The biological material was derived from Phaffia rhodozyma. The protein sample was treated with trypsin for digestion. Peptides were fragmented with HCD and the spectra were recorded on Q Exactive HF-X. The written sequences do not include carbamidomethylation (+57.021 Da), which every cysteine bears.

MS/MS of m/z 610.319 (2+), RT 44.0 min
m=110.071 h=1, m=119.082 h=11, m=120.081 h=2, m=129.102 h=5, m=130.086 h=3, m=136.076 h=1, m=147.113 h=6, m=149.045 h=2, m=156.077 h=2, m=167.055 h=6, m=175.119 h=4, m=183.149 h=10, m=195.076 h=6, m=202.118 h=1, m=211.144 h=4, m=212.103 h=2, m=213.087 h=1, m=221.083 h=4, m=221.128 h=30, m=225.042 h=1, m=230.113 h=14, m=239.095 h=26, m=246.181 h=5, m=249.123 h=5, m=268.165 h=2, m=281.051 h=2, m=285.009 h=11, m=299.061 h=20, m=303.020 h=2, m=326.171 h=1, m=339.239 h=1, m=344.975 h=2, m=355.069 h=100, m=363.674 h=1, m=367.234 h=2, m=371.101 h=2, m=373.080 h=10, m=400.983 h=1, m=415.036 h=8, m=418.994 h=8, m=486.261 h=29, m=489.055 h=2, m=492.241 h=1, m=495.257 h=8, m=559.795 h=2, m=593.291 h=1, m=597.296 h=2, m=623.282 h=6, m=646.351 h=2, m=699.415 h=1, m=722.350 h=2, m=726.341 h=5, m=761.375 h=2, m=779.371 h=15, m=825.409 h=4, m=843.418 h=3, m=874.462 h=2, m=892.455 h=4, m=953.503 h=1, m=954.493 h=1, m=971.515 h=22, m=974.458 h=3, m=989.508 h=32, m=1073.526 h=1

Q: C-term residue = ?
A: K (lysine).

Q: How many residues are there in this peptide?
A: Its length is 10 residues.

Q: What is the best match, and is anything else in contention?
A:
  TFPLDRDEVK: 99%

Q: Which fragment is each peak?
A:
imm(F)	120.08
y1-H2O	129.10
y1-NH3	130.09
y1	147.11
a2	221.13
y2	246.18
b2	249.12
int(PLD)	326.17
y8++	486.26
y9++	559.80
int(PLDRD)	597.30
y5	646.35
int(PLDRDE)	726.34
y6	761.38
y7	874.46
y8-H2O	953.50
y8-NH3	954.49
y8	971.52
b8	974.46
b9	1073.53

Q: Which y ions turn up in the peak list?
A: y1, y2, y5, y6, y7, y8 and y9.

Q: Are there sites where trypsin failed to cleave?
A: No cut occurred after R6, so the count is 1.

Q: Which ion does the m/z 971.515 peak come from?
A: m/z 971.515: y8, the last 8 residues (PLDRDEVK), charge 1+.

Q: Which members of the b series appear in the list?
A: b2, b8 and b9.